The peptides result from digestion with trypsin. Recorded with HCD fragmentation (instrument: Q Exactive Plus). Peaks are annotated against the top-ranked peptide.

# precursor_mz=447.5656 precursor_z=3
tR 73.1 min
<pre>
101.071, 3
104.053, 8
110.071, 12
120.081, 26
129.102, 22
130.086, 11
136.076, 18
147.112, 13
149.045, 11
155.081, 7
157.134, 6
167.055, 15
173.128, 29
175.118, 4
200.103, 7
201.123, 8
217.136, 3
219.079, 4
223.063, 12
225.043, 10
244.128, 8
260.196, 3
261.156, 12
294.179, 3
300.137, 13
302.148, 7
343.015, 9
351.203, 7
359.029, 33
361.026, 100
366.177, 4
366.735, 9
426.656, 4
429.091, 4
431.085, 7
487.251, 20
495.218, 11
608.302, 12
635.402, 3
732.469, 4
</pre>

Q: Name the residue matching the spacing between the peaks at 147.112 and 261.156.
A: The residue matching the gap of 114.044 is asparagine (N), residue mass 114.043.

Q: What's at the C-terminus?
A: Lysine, symbol K.

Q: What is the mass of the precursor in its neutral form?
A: 1339.675 Da, calculated as (m/z − 1.00728) × 3.

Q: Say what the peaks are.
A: 147.11 = y1 +K, 261.16 = y2 +N, 487.25 = y4 +PE, 244.13 = y4++, 366.18 = b3 +DIH, 495.22 = b4 +E, 608.30 = b5 +L, 129.10 = y1-H2O, 130.09 = y1-NH3, 201.12 = a2, 110.07 = Imm-H, 120.08 = Imm-F

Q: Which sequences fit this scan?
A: {"DIHELFVPENK": 0.99}